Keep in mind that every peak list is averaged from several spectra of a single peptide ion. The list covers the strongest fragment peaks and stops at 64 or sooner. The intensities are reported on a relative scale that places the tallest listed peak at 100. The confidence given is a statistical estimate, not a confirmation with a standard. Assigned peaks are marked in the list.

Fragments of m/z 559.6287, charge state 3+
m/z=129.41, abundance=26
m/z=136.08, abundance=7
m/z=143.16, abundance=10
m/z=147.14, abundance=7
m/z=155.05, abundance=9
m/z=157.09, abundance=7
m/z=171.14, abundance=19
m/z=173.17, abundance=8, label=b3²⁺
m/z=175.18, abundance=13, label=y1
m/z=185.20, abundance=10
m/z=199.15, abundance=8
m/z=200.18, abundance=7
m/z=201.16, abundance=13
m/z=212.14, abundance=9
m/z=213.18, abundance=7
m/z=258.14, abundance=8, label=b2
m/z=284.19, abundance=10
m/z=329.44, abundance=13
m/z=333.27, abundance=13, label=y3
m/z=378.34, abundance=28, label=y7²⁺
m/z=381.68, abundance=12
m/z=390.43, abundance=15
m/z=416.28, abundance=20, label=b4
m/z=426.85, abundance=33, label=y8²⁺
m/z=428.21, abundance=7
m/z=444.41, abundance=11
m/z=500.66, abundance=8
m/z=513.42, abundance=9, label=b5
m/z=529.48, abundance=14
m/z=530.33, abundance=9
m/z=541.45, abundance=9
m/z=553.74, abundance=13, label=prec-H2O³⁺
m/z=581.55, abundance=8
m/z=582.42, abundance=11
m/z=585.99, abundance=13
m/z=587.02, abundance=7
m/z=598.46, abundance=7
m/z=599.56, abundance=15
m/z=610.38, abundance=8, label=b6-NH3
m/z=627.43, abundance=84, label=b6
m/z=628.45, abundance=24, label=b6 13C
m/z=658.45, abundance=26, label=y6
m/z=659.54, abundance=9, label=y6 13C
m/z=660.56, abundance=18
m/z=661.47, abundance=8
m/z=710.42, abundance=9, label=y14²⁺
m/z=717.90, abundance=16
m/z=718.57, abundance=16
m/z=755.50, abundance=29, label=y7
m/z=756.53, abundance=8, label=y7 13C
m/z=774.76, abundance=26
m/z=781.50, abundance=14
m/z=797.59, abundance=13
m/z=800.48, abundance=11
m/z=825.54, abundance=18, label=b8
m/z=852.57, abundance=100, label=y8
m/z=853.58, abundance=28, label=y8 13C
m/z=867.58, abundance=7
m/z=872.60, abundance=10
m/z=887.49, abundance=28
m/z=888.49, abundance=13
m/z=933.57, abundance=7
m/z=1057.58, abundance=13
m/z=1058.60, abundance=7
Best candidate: RTSAPNPTPPPLDASR
Est. probability: 99%
Next best: none
Molecular formula: C71H117N23O24
Theoretical neutral mass: 1675.8642 Da
Explained intensity: 49%
Backbone bonds with an ion: 10 of 15
Stretches of unproven order: R1-T2, P7-T8, P11-D13, A14-S15

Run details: Source organism: Zea mays. Ions fragmented via HCD. Expect fragment mass errors of up to 0.5 m/z.